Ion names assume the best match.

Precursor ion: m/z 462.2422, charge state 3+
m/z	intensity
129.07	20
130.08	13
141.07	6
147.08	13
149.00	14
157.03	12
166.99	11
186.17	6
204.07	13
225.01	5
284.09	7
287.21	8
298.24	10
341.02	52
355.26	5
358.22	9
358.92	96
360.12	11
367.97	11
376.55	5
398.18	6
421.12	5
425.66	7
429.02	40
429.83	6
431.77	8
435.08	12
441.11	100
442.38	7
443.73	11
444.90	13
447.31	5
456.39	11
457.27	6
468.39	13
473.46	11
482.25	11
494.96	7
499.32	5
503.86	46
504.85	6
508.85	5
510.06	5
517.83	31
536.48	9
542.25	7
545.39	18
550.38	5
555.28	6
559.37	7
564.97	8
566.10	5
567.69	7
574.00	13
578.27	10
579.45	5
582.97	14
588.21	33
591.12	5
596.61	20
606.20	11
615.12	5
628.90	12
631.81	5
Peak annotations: a1 or y1-18 at 129.07, y1 at 147.08, y2 at 204.07, b6^2 at 298.24, precursor-18^3 at 456.39, b10^2 at 482.25, b11^2 at 517.83, b6-17 at 578.27, b6-17 M+1 at 579.45, y6 at 606.20
Peptide matches:
1) RPAGGRPSPSAM(+15.99)GK, 99%
Modified residues: oxidation on M12
Formula: C56H97N21O18S
Calculated mass: 1383.7041 Da
Precursor error: +0.5 ppm
Intensity explained: 15%
Bond coverage: 6 of 13
Protein's organism: Homo sapiens

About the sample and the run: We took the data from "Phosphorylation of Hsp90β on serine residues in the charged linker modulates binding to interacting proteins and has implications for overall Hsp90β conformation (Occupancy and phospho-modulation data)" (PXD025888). The sample was taken from Homo sapiens. Which instrument? Orbitrap Fusion. Low-resolution MS/MS; allow 0.5 m/z on fragment masses.